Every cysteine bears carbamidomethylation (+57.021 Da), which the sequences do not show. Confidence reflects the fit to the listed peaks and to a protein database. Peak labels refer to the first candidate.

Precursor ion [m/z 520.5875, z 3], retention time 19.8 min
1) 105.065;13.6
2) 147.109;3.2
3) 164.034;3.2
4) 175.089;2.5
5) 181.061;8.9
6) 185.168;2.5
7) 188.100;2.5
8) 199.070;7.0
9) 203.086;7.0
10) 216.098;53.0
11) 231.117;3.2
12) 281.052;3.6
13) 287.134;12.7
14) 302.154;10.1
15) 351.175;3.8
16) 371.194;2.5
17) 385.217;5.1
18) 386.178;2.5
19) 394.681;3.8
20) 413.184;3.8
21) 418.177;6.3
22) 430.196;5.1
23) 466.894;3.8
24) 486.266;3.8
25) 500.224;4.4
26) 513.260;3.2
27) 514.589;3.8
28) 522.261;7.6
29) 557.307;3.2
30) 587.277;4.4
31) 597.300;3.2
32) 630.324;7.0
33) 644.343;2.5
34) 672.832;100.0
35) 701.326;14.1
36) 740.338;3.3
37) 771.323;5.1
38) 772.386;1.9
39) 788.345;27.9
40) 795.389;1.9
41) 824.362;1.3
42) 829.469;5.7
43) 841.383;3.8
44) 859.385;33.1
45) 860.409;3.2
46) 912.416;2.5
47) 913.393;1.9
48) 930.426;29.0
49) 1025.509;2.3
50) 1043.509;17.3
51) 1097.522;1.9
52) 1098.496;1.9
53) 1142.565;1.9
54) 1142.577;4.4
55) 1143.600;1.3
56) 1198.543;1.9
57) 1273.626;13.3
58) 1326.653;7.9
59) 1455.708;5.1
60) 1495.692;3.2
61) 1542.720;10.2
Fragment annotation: y3 +HTK at 385.217; y5 +SD at 587.277; y6 +N at 701.326; y7 +S at 788.345; y7²⁺ at 394.681; y8 +A at 859.385; y8²⁺ at 430.196; y9 +A at 930.426; y10 +L at 1043.509; y10²⁺ at 522.261; y11 +V at 1142.577; y12 +M at 1273.626; y13²⁺ +A at 672.832; b2 +SQ at 216.098; b3 +A at 287.134; b4 +M at 418.177; b6 +VL at 630.324; y7-NH3 at 771.323; y8-H2O at 841.383; y9-H2O at 912.416; y9-NH3 at 913.393; y10-H2O at 1025.509; y10-H2O²⁺ at 513.260; y13-H2O at 1326.653; y14-NH3 at 1455.708; b2-NH3 at 199.070; b5-NH3 at 500.224; a2 at 188.100; precursor-H2O³⁺ at 514.589; AM-CO internal at 175.089; AM internal at 203.086; MV internal at 231.117; AMV internal at 302.154
Candidate: SQAMVLAASNSDHTK (prob. 0.99)
PTMs: none
Chemical formula: C63H106N20O24S
Theoretical neutral mass: 1558.7410 Da
Precursor mass error: -0.2 ppm
Explained intensity: 80%
Cleavages seen: 10 of 14
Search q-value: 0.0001
Measured neutral mass: 1558.741 Da
Order not fixed by the main ion series: S1-Q2, S11-D12, H13-K15

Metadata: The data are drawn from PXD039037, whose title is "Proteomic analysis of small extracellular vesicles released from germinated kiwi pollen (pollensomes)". Species of origin: Actinidia chinensis. Experimental condition: material: extracellular vesicles from pollen; treatment: germinated pollen; medium: germination medium (10% sucrose, boric acid, calcium nitrate). The proteins had been digested by trypsin. Instrument: TripleTOF 6600.